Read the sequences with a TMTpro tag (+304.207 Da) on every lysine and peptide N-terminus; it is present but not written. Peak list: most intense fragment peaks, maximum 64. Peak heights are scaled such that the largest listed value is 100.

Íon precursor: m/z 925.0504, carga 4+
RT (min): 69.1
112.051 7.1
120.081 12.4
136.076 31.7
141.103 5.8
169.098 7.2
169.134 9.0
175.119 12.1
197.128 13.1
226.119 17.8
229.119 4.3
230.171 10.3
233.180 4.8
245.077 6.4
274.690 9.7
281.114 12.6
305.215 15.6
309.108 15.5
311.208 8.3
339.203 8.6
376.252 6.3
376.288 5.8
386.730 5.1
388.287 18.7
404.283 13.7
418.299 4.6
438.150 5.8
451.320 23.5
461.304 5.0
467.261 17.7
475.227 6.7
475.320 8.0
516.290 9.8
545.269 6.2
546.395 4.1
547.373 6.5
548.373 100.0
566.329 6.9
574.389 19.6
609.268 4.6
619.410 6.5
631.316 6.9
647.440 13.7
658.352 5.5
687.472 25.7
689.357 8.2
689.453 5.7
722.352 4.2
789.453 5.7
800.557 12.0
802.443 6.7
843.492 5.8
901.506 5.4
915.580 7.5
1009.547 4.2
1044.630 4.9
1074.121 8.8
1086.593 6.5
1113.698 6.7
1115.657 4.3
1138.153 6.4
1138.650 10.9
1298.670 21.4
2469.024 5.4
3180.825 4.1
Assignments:
m/z 451.320: y1
m/z 548.373: y2
m/z 274.690: y2^2+
m/z 647.440: y3
m/z 1113.698: y8
m/z 404.283: b1
m/z 461.304: b2
m/z 574.389: b3
m/z 687.472: b4
m/z 800.557: b5
m/z 915.580: b6
m/z 1044.630: b7
m/z 1115.657: b8
m/z 1074.121: b15^2+
m/z 1138.153: b16^2+
m/z 376.288: a1
m/z 546.395: a3
m/z 226.119: int(PAG)
m/z 339.203: int(LPAG)
m/z 467.261: int(PAGLQ)
m/z 566.329: int(PAGLQV)
m/z 789.453: int(NKNQ)
m/z 305.215: tag ion
m/z 1138.650: b16^2+ isotope
Proposed peptide: VGILLDEASGVNKNQQPVLPAGLQVPK
P(correct): 99%
Competing matches: -
Precursor error: -0.9 ppm | Protein: Exosome complex component 10 (EXOSC10, Q01780) | Protein's organism: Homo sapiens | Neutral mass: 3696.172 Da

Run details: The material is from Homo sapiens. The sample: strain: LNCaP; material: nuclear lysate. Digest: trypsin. Spectra were recorded on Orbitrap Exploris 480 using HCD fragmentation.